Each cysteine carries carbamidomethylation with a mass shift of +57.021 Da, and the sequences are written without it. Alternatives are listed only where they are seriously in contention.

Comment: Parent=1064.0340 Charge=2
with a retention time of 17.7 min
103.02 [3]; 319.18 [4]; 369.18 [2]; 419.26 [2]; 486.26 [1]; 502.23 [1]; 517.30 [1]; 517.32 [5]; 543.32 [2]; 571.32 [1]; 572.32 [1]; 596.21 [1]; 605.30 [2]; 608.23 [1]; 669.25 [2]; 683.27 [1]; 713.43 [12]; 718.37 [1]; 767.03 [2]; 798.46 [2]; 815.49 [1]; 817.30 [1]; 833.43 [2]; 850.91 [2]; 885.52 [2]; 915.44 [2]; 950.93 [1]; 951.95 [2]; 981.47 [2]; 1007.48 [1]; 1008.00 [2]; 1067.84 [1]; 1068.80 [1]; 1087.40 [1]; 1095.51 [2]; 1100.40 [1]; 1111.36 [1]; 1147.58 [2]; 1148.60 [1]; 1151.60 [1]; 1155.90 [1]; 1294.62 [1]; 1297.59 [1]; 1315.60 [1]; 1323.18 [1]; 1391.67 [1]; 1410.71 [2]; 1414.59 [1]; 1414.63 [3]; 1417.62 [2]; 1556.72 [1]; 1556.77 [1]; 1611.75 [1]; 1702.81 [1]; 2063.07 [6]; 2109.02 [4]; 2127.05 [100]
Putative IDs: {"ILAESGFDFDM[Oxidation]ATPVVVSGR": "99%"}
Modifications: oxidation on M11
Precursor error: +8.5 ppm
Intensity explained: 66%
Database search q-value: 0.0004
Measured neutral mass: 2126.053 Da
Explained peaks: p at 2127.05 | y7 at 713.43 | y3 at 319.18 | b13 at 1414.63 | y9 at 885.52 | y17++ at 915.44 | y16++ at 850.91 | a6 at 543.32 | b10 at 1095.51 | y11 at 1147.58 | y19++ at 1007.48 | b7 at 718.37 | b6 at 571.32 | y5 at 517.30 | y14 at 1556.77 | y18++ at 950.93 | y13-H2O at 1391.67

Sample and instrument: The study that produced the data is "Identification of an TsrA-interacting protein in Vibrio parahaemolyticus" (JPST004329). The sample: organism: Vibrio parahaemolyticus; strain: RIMD2210633. The digesting enzyme was trypsin.